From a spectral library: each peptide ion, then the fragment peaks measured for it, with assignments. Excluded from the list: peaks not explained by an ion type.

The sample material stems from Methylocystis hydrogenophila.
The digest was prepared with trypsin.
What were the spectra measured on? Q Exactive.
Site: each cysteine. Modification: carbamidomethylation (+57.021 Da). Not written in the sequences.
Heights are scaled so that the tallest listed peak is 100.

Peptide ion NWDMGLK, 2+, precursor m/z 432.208
84.081 = 10 [imm K-NH3]; 86.097 = 100 [imm L/I]; 87.056 = 16 [a1]; 88.040 = 9 [imm D]; 104.053 = 5 [imm M]; 129.102 = 52 [y1-H2O]
130.086 = 9 [y1-NH3]; 147.113 = 17 [y1]; 159.092 = 9 [imm W]; 273.135 = 14 [a2]; 304.096 = 5 [int(DMG)]; 317.219 = 7 [y3]
366.673 = 6 [y6-NH3++]; 423.693 = 3 [precursor-NH3++]; 448.259 = 10 [y4]; 563.286 = 20 [y5]; 749.370 = 4 [y6]
Match probability: 0.99

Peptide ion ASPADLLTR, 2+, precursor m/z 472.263
70.066 = 70 [imm P]; 74.061 = 4 [imm T]; 86.097 = 53 [imm L/I]; 131.082 = 20 [a2]; 141.102 = 20 [int(PA-CO)]; 159.077 = 16 [b2]
169.097 = 18 [int(PA)]; 175.119 = 18 [y1]; 187.072 = 4 [int(AD)]; 187.144 = 2 [int(LT-CO)]; 199.180 = 4 [int(LL-CO)]; 215.139 = 2 [int(LT)]
227.175 = 3 [int(LL)]; 276.167 = 4 [y2]; 284.124 = 11 [int(PAD)]; 384.224 = 2 [y7-H2O++]; 389.250 = 9 [y3]; 393.229 = 100 [y7++]
397.209 = 4 [int(PADL)]; 436.747 = 3 [y8++]; 502.336 = 13 [y4]; 617.362 = 33 [y5]; 688.399 = 31 [y6]; 785.451 = 25 [y7]
Match probability: 0.99